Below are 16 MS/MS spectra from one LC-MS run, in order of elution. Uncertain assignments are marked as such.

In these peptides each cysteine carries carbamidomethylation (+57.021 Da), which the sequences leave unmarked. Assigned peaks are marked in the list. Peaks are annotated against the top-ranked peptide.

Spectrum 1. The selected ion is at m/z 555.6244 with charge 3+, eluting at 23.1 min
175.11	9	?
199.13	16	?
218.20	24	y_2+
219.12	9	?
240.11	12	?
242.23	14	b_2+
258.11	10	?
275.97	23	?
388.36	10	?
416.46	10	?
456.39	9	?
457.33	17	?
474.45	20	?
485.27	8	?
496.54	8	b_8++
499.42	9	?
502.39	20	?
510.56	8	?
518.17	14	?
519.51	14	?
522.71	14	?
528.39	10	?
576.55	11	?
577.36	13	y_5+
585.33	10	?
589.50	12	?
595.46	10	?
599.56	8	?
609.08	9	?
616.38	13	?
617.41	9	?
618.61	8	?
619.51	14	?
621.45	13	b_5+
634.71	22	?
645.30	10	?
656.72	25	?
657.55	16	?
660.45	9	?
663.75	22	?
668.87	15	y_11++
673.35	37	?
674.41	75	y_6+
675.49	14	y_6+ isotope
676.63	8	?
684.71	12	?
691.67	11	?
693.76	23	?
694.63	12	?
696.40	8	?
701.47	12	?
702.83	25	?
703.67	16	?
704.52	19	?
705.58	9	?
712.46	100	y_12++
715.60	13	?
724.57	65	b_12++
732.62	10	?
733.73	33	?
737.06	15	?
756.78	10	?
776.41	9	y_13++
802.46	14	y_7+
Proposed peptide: LKSYENQKPPFDAK
Est. probability: 0.90
Theoretical neutral mass: 1663.8570 Da
Species: Ovis aries

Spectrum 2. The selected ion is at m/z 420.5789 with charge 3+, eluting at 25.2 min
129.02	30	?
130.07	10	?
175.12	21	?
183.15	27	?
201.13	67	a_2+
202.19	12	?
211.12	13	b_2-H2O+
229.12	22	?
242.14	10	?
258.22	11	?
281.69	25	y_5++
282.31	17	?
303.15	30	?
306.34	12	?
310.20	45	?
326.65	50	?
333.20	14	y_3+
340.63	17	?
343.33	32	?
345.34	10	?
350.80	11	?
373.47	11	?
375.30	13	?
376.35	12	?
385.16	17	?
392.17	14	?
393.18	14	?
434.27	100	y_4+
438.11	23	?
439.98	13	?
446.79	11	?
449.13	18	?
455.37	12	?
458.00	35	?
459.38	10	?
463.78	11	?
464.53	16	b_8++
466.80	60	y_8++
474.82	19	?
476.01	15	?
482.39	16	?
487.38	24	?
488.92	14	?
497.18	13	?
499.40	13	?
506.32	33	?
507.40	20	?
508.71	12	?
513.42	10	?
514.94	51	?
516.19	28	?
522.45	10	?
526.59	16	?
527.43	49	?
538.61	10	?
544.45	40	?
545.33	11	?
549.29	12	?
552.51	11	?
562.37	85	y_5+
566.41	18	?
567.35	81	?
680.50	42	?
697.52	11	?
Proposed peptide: EVVKEIQTSVK
Est. probability: 0.99
Theoretical neutral mass: 1258.7133 Da

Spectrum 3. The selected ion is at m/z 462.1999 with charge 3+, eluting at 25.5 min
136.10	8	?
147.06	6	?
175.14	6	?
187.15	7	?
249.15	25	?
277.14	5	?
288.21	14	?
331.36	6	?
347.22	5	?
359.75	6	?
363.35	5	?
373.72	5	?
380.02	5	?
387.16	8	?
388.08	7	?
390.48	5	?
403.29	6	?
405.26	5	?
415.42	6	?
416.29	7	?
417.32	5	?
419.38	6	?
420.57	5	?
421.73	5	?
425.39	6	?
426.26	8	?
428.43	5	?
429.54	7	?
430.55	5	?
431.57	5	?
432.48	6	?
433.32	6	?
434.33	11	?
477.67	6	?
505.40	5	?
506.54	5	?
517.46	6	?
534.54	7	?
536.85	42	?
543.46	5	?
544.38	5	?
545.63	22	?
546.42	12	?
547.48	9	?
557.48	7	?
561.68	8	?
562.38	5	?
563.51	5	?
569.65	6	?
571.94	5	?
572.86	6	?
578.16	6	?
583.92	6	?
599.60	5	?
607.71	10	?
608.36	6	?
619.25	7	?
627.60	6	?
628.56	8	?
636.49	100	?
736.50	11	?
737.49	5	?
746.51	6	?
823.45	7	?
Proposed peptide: not identified

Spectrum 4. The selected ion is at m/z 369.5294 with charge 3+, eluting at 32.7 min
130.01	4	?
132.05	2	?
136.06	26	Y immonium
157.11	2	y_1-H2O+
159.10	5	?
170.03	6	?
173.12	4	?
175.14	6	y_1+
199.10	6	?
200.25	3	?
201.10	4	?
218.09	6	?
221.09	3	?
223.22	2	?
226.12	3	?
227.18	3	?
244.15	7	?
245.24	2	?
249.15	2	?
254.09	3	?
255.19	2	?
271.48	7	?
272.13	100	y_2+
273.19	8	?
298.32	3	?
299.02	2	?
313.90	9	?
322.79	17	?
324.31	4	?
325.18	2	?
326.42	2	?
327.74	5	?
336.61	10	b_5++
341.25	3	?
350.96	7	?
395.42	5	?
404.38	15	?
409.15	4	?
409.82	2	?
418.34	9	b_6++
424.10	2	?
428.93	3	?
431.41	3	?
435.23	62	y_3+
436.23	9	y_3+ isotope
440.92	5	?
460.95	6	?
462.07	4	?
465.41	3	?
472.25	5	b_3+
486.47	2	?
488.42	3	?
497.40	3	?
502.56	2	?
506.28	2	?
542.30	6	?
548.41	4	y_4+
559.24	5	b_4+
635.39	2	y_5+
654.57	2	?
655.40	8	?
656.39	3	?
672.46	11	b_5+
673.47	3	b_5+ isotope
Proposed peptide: WRESLYPR
Est. probability: 0.99
Theoretical neutral mass: 1105.5669 Da
Species: Ovis aries

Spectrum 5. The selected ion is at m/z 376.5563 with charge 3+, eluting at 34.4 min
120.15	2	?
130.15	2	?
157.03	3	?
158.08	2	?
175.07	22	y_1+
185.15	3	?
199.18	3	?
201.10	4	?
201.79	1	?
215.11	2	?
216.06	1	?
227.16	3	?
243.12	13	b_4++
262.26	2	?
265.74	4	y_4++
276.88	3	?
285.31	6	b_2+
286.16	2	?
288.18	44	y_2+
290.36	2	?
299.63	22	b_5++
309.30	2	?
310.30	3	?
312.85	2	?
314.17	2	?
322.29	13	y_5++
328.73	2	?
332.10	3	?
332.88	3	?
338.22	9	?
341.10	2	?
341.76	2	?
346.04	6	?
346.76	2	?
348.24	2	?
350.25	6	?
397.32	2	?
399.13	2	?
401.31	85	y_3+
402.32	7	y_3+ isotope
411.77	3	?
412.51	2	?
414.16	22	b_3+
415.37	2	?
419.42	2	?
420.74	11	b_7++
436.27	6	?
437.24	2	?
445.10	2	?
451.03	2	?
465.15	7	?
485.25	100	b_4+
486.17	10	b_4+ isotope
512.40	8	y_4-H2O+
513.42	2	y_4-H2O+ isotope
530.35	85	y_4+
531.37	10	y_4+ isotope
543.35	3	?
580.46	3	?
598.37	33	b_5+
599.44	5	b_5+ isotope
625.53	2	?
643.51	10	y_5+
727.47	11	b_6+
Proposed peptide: RQEALELIR
Est. probability: 0.99
Theoretical neutral mass: 1126.6459 Da

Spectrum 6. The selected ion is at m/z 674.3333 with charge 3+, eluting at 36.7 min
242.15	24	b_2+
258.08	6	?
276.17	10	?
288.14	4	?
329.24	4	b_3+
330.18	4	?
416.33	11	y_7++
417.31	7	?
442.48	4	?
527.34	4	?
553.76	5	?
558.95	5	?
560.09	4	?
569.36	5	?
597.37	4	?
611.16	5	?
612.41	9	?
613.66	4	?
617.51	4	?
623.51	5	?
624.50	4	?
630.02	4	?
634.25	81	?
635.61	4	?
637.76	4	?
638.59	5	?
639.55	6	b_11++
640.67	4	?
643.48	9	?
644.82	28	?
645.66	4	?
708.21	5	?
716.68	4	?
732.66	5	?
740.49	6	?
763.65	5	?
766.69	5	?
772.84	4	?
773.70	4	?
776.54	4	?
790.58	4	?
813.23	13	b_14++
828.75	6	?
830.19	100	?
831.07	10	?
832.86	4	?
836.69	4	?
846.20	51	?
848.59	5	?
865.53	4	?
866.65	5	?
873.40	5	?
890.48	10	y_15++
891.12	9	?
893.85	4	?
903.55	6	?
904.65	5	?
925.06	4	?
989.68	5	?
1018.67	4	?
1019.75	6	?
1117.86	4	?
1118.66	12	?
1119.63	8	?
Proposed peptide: IKSWEFNDVASMSEHLK
Est. probability: 0.40
Other contenders: something unlisted (0.60)

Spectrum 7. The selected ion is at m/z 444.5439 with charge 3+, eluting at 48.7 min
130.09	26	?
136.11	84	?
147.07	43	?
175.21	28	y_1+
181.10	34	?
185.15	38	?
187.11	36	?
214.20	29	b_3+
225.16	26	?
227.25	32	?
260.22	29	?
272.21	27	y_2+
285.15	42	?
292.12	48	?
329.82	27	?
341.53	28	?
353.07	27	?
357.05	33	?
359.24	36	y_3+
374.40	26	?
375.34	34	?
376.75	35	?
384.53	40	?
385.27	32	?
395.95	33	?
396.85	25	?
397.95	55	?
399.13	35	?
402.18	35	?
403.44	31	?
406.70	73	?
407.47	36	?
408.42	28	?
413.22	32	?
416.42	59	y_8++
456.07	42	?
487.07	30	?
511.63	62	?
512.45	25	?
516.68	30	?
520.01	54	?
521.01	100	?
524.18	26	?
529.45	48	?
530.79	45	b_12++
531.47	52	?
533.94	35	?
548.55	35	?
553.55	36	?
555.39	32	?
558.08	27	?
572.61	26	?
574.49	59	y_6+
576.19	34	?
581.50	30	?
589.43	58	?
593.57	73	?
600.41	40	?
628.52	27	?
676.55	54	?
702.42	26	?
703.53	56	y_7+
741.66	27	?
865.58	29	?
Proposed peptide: AAAGTEQESGASPR
Est. probability: 0.99
Theoretical neutral mass: 1330.6113 Da
Species: Ovis aries

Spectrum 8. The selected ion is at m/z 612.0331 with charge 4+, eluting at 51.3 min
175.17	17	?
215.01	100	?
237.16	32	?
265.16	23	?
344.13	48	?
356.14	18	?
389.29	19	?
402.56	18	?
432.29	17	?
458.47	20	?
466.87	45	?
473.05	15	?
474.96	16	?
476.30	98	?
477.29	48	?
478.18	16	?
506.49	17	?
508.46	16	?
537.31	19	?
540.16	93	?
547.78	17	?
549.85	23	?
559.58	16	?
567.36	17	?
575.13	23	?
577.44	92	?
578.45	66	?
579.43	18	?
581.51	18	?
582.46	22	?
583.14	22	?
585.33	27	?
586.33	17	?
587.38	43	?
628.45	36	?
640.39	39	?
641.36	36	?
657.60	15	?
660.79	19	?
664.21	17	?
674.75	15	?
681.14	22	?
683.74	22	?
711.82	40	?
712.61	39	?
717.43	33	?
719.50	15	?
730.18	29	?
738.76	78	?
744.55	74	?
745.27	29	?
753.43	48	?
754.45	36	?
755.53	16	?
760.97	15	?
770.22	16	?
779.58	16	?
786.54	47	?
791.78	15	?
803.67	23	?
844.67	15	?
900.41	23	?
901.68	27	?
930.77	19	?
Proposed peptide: no confident match

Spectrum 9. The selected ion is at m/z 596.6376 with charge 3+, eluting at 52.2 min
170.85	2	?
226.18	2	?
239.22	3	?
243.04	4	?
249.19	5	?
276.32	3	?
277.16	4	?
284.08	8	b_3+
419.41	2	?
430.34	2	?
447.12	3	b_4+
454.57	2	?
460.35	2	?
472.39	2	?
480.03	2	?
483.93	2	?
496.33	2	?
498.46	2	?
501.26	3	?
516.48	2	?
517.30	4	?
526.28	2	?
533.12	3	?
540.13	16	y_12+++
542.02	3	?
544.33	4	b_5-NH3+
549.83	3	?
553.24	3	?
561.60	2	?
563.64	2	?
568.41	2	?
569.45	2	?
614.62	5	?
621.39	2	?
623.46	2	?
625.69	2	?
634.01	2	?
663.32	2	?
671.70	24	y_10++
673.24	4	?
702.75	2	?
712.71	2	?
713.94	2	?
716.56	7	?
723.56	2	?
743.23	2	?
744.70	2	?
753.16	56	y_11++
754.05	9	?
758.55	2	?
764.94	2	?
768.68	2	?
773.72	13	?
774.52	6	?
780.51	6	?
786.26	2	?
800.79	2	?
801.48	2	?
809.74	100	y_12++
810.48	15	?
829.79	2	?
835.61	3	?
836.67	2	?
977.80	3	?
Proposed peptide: AVLYNYQEEEFKVR
Est. probability: 0.90
Theoretical neutral mass: 1786.8890 Da
Species: Ovis aries

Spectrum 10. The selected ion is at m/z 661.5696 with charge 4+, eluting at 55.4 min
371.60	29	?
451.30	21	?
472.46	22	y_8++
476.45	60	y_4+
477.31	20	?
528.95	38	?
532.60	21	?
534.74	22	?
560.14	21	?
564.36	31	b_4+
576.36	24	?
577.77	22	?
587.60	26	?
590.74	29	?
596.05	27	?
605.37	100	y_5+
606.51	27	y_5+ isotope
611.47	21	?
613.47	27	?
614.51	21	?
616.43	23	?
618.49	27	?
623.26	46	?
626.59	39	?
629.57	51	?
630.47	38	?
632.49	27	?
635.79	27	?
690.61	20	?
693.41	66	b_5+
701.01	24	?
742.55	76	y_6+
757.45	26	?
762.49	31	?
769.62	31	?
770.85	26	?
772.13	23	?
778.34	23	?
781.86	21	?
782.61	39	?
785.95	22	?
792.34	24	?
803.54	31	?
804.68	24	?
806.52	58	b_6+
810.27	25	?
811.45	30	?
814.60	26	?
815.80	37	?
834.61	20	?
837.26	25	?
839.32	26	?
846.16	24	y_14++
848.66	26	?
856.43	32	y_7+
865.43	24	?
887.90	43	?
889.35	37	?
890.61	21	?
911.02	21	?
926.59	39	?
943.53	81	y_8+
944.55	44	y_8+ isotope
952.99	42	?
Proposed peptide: RM[Oxidation]MEEIM[Oxidation]KYETLISNHESTIR
Est. probability: 0.50
Other contenders: RMM[Oxidation]EEIM[Oxidation]KYETLISNHESTIR (0.45)
The fragments leave the site open.

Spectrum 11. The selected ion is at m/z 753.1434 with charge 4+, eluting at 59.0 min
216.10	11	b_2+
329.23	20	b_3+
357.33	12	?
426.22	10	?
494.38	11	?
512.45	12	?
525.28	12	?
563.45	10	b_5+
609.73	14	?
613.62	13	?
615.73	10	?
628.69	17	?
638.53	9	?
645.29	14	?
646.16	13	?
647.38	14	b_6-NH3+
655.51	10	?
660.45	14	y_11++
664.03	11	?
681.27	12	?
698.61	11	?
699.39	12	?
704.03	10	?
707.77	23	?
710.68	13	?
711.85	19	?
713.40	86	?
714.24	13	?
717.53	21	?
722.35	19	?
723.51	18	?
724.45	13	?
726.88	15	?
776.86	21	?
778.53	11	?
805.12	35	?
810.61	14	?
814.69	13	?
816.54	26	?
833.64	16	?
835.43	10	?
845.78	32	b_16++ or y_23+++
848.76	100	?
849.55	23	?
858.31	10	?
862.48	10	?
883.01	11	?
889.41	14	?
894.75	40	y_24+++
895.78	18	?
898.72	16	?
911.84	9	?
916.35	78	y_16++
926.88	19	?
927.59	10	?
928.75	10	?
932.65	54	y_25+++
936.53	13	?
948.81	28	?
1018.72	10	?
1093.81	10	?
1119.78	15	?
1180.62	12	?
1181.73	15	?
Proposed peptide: SQIFSTASDNQPTVTIKVYEGERPLTK
Est. probability: 0.70
Other contenders: something unlisted (0.30)

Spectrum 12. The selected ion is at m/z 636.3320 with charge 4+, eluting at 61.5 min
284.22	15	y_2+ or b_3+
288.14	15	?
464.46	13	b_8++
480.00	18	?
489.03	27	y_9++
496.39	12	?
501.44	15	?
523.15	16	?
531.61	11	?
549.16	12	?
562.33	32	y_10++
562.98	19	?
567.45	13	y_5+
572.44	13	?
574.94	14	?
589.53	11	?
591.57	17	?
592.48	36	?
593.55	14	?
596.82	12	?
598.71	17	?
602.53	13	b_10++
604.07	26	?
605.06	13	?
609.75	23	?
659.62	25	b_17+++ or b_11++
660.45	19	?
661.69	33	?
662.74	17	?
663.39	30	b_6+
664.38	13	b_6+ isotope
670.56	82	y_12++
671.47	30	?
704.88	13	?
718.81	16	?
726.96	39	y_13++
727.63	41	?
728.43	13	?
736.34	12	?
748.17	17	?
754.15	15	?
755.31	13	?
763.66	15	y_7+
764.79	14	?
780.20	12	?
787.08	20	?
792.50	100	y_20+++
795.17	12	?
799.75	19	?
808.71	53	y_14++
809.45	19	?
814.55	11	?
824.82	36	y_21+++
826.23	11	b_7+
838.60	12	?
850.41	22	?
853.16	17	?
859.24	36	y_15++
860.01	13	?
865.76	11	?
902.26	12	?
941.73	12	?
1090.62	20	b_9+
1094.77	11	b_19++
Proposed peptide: APDELHYTYLDTFGRPVIVAHK
Est. probability: 0.99
Theoretical neutral mass: 2541.3016 Da

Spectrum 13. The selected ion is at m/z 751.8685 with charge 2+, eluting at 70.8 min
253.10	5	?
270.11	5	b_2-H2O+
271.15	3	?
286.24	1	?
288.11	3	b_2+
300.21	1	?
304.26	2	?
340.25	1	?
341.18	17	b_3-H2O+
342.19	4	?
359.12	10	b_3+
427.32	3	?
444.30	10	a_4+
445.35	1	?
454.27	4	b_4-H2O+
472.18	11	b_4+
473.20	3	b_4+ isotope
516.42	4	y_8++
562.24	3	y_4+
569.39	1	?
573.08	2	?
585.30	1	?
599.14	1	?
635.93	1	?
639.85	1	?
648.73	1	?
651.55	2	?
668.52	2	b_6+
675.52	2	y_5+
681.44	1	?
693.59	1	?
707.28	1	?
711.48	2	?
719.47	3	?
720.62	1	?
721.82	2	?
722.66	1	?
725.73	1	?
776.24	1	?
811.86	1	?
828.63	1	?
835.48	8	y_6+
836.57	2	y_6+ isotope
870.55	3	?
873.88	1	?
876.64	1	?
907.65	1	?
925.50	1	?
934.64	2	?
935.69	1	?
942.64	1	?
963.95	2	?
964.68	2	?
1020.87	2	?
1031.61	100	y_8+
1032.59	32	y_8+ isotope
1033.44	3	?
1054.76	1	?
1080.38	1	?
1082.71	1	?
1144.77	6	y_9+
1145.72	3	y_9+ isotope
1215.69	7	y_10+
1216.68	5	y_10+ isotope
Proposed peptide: WTALPVCIEEER
Est. probability: 0.99
Theoretical neutral mass: 1501.7235 Da

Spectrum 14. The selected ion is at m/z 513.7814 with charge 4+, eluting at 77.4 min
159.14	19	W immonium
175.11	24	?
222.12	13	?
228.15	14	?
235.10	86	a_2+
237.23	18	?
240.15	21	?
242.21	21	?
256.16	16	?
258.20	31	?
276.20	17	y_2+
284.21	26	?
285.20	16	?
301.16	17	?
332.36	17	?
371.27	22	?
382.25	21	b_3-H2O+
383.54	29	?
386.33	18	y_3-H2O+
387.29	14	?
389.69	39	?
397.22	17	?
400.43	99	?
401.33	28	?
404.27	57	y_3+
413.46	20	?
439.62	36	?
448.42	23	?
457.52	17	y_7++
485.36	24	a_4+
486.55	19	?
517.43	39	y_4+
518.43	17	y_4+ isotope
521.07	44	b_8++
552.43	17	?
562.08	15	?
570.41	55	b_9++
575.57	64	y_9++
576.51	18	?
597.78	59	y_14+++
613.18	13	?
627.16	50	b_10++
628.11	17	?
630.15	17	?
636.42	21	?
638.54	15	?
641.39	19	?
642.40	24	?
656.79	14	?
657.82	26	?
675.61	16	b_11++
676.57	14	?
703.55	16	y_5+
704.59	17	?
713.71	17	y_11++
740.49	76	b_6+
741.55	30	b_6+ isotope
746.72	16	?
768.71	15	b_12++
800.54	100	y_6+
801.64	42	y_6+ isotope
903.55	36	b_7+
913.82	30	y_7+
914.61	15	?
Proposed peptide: DFHINLYHVLPWLKEK
Est. probability: 0.99
Theoretical neutral mass: 2051.0993 Da

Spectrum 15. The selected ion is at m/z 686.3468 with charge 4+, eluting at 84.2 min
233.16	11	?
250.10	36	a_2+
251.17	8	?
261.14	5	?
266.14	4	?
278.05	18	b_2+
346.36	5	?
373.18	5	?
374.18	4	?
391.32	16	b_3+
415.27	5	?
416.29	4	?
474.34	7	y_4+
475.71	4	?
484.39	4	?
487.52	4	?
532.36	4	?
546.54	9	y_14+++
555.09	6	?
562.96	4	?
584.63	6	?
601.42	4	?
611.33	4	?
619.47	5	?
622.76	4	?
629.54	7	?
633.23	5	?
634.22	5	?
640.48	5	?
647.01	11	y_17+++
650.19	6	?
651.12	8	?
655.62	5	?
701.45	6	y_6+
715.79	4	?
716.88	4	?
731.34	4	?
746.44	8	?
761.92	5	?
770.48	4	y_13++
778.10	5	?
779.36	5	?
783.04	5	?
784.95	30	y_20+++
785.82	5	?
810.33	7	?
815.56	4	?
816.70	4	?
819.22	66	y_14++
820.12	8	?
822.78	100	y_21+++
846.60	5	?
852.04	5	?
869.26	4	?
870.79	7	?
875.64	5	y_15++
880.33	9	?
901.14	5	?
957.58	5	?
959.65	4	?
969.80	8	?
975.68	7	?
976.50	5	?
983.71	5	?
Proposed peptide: NYLDWLTSIPWGKHSNENLDLAR
Est. probability: 0.95
Theoretical neutral mass: 2741.3562 Da
Species: Ovis aries

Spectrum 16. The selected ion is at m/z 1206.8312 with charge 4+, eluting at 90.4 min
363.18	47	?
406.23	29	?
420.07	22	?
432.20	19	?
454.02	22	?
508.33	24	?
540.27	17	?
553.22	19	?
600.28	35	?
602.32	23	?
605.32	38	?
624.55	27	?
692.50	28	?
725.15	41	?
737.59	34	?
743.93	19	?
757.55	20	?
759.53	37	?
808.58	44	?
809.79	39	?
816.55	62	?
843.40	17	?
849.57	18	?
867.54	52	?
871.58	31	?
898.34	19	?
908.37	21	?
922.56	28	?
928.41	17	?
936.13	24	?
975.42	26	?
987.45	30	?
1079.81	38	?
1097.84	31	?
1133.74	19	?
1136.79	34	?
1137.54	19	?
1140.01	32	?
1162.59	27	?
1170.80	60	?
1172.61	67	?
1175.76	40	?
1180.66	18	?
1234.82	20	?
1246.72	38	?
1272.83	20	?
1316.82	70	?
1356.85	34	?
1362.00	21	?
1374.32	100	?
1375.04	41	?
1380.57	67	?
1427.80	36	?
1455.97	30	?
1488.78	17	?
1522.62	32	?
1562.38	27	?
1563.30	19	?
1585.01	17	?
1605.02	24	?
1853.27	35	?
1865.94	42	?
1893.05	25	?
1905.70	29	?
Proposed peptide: no confident match

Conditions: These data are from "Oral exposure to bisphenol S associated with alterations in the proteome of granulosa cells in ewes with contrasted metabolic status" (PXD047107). Taxon: Ovis aries. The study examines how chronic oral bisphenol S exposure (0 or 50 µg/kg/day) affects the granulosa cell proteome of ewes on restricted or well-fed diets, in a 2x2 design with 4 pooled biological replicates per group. Sample conditions: strain: Ile-de-France; material: granulosa cells from preovulatory follicles; fraction: gel band 1. Protease: trypsin. The instrument was LTQ Orbitrap Velos. Fragment tolerance: 0.5 m/z.